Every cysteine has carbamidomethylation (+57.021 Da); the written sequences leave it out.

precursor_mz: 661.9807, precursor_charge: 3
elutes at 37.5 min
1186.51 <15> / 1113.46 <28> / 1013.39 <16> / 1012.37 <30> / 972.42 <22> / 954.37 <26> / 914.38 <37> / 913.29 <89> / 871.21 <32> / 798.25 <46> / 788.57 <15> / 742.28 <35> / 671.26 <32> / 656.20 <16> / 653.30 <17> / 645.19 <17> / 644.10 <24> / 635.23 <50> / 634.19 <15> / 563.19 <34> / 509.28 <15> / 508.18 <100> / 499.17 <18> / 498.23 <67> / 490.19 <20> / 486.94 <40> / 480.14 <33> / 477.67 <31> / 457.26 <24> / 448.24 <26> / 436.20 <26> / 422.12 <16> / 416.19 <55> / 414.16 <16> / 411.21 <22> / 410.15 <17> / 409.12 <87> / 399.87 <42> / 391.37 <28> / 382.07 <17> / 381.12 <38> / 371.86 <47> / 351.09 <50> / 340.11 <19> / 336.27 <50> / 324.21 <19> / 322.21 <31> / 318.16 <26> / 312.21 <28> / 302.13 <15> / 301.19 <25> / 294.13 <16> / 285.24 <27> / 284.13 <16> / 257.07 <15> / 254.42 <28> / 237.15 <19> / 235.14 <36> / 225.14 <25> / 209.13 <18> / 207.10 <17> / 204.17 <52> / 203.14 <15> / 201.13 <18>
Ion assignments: 204.17 is y(2), 318.16 is y(5)(2+), 336.27 is b(6)(2+), 351.09 is y(3), 371.86 is b(7)(2+) or y(9)(3+), 409.12 is b(4), 410.15 is b(4)+i, 436.20 is b(8)(2+), 457.26 is y(7)(2+), 477.67 is b(9)-H2O(2+), 480.14 is y(4)-H2O, 486.94 is b(9)(2+), 490.19 is b(5)-H2O, 498.23 is y(4), 499.17 is y(4)+i, 508.18 is b(5), 509.28 is b(5)+i, 635.23 is y(5), 653.30 is b(6)-H2O, 656.20 is p-H2O(3+), 671.26 is b(6), 742.28 is b(7), 788.57 is y(13)(2+), 798.25 is y(6), 871.21 is b(8), 913.29 is y(7), 914.38 is y(7)+i, 954.37 is b(9)-H2O, 972.42 is b(9), 1012.37 is y(8), 1013.39 is y(8)+i, 1113.46 is y(9), 1186.51 is b(11)
Sequence: PSSHVYAETVDYHFFGK (0.99)
Monoisotopic mass: 1982.9163 Da | Error: +2.0 ppm | Intensity explained: 62% | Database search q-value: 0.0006 | From protein: Glycerol kinase (glpK, P18157) | Observed mass: 1982.920 Da | Stretches of unproven order: P1-H4, G16-K17

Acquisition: The sample comes from Bacillus subtilis subsp. subtilis NCIB 3610 = ATCC 6051 = DSM 10. Sample details: strain: NCIB 3610; material: pellicle biofilm cells; time: 28 h. Protease for the digest: trypsin. Which fragmentation method? HCD. The fragment scans are low resolution (about ±0.5 m/z).